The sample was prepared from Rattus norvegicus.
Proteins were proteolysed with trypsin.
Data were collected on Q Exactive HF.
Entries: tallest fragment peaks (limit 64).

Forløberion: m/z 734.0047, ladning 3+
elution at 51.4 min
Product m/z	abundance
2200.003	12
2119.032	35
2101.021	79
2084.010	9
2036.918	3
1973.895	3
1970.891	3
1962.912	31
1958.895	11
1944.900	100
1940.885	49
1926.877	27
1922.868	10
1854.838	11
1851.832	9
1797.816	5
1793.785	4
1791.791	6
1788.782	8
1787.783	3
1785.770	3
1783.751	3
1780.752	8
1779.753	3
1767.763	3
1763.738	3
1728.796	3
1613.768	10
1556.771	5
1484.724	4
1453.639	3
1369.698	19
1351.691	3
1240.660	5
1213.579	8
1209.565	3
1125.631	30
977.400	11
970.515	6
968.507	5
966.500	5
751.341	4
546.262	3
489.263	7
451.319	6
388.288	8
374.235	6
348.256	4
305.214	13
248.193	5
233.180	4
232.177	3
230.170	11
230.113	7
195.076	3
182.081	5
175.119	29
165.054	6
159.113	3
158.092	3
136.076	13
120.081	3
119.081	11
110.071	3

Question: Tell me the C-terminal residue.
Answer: Arginine (R)

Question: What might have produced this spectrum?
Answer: (tmtpro)-S(ph)DEDEDFK(tmtpro)QQDR
Estimated confidence: 0.99

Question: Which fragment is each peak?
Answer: 1125.631 (y6), 175.119 (y1), 1369.698 (y8), 305.214 (intact tag), 2200.003 (parent), 977.400 (b6-H3PO4), 1613.768 (y10), 489.263 (b2-H3PO4), 1240.660 (y7), 1556.771 (b8-H3PO4), 1484.724 (y9), 546.262 (y4), 1351.691 (y8-H2O), 1728.796 (y11), 120.081 (imm. F), 158.092 (y1-NH3)

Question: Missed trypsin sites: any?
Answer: Cleavage was missed after K8, for a total of 1.